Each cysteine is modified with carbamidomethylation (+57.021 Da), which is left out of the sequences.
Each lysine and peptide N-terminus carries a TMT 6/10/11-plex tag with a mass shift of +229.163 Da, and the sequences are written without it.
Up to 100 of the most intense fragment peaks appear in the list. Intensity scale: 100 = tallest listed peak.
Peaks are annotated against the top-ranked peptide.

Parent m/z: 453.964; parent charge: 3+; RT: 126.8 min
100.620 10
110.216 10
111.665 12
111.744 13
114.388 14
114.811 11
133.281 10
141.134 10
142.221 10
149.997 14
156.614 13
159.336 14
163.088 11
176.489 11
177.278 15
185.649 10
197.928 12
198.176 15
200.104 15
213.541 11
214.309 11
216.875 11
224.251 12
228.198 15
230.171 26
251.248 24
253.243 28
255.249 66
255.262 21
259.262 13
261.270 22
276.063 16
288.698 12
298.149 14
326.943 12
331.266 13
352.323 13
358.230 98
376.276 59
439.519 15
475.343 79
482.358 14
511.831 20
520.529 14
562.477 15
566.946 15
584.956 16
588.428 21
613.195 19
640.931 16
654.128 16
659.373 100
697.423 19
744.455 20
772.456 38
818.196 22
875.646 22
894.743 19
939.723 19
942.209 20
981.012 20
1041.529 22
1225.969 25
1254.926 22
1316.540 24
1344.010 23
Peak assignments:
376.276 y1
475.343 y2
588.428 y3
358.230 b1
659.373 b4
772.456 b5
230.171 intact tag
Sequence: QPFGLIVK
Confidence: high, 98%
Formula: C60[13C]8H112N12[15N]2O14; Monoisotopic mass: 1358.8692 Da; Explained intensity: 30%; Bond coverage: 5 of 7; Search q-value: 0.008; Organism: Cyprinodon variegatus; Order taken from the database: P2-G4

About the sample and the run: The specimen is from Cyprinodon variegatus. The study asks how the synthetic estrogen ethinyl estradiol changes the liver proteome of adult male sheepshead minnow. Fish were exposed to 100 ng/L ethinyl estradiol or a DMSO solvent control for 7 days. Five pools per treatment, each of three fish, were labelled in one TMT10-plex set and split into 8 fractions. Sample details: run type: fraction series; material: liver; sex: male; TMT mix: 5 ethinyl estradiol 100 ng/L pools and 5 solvent control (DMSO) pools; time: 7 days exposure. Protease used: trypsin. Instrument used: LTQ Orbitrap Elite.